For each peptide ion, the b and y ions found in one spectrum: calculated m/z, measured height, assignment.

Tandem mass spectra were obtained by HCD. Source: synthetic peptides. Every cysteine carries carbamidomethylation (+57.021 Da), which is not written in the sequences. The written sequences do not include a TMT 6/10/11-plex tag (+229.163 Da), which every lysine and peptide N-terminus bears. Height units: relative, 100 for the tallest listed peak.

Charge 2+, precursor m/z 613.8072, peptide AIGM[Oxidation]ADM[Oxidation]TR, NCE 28
1052.495: 6.0 "b8", 926.407: 13.0 "y8", 813.323: 14.0 "y7", 804.412: 72.0 "b6", 689.385: 11.0 "b5", 618.348: 14.0 "b4", 609.266: 9.0 "y5", 471.313: 10.0 "b3", 423.202: 100.0 "y3", 414.291: 48.0 "b2",
301.207: 57.0 "b1", 276.167: 12.0 "y2", 175.119: 41.0 "y1"

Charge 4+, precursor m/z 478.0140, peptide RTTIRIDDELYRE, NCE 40
939.405: 5.4 "y7", 824.378: 21.7 "y6", 762.389: 7.6 "y12++", 721.912: 12.0 "b10++", 709.352: 31.5 "y5", 665.370: 34.8 "b9++", 600.849: 37.0 "b8++", 580.309: 77.2 "y4", 543.335: 14.1 "b7++", 481.610: 14.1 "b10+++",
467.225: 85.9 "y3", 443.916: 37.0 "b9+++", 429.280: 14.1 "b5++", 400.901: 75.0 "b8+++", 362.559: 100.0 "b7+++", 351.229: 7.6 "b4++", 304.162: 17.4 "y2", 294.687: 5.4 "b3++", 286.522: 27.2 "b5+++", 193.639: 17.4 "b1++",
148.060: 17.4 "y1"

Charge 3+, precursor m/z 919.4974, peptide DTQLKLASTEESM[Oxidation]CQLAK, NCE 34
1545.889: 3.0 "b10", 1315.799: 3.0 "b8", 1228.767: 7.0 "b7", 1157.729: 10.0 "b6", 1155.590: 5.0 "b16++", 1044.645: 12.0 "b5", 881.485: 33.0 "b12++", 848.486: 24.0 "y5", 837.969: 38.0 "b11++", 773.448: 44.0 "b10++",
708.927: 15.0 "b9++", 688.456: 22.0 "y4", 687.387: 23.0 "b4", 658.403: 27.0 "b8++", 614.887: 57.0 "b7++", 579.368: 54.0 "b6++", 574.303: 33.0 "b3", 560.397: 52.0 "y3", 522.826: 64.0 "b5++", 447.313: 91.0 "y2",
446.245: 13.0 "b2", 376.276: 100.0 "y1", 345.197: 64.0 "b1"

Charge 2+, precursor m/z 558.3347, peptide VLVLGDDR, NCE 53
654.475: 1.0 "b4", 575.278: 2.0 "y5", 541.391: 14.0 "b3", 462.194: 3.0 "y4", 442.323: 51.0 "b2", 405.173: 6.0 "y3", 329.239: 61.0 "b1", 290.146: 63.0 "y2", 175.119: 100.0 "y1"

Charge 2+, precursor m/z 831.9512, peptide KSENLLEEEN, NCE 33
1401.799: 3.0 "b8", 1272.756: 6.0 "b7", 1143.714: 9.0 "b6", 1030.630: 10.0 "b5", 917.546: 8.0 "b4", 803.503: 4.0 "b3", 765.924: 51.0 "b9++", 701.403: 84.0 "b8++", 674.460: 2.0 "b2", 636.882: 100.0 "b7++",
633.273: 1.0 "y5", 587.428: 8.0 "b1", 572.361: 71.0 "b6++", 520.189: 2.0 "y4", 515.818: 77.0 "b5++", 391.146: 2.0 "y3", 262.103: 5.0 "y2", 133.061: 13.0 "y1"

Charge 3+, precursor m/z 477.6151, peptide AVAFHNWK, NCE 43
676.398: 11.0 "y3", 618.381: 36.0 "b4", 562.355: 20.0 "y2", 471.313: 100.0 "b3", 435.245: 2.0 "b6++", 407.232: 2.0 "y4++", 400.276: 57.0 "b2", 378.224: 3.0 "b5++", 376.276: 39.0 "y1", 301.207: 28.0 "b1"

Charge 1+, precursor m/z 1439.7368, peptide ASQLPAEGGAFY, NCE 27
1258.663: 46.0 "b11", 1139.537: 4.0 "y11", 1111.594: 42.0 "b10", 1040.557: 16.0 "b9", 983.536: 16.0 "b8", 926.514: 57.0 "b7", 924.446: 10.0 "y9", 811.362: 49.0 "y8", 797.472: 21.0 "b6", 726.435: 6.0 "b5",
629.382: 100.0 "b4", 516.298: 30.0 "b3", 388.239: 3.0 "b2", 301.207: 4.0 "b1"